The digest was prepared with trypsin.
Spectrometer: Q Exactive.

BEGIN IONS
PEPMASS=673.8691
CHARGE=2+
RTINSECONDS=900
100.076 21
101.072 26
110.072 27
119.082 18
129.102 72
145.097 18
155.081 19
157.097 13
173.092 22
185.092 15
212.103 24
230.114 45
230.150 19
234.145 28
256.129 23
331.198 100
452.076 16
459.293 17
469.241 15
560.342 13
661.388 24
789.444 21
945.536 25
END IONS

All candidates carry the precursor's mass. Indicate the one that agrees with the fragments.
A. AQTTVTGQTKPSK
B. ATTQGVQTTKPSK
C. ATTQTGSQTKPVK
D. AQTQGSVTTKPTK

Select B (ATTQGVQTTKPSK). Ion types: b and y; matched: 5 for A, 8 for B, 2 for C and 0 for D.

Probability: 0.99
Peaks accounted for: y3 331.198, y1-H2O 129.102, int(TQ) 230.114, y2 234.145, imm(Q) 101.072, y9 945.536, int(TQ-H2O) 212.103, y6 661.388, b3-H2O 256.129, b2 173.092, y7 789.444, int(TK) 230.150, b2-H2O 155.081, a2 145.097, y4 459.293, int(PS) 185.092, int(GV) 157.097, y5 560.342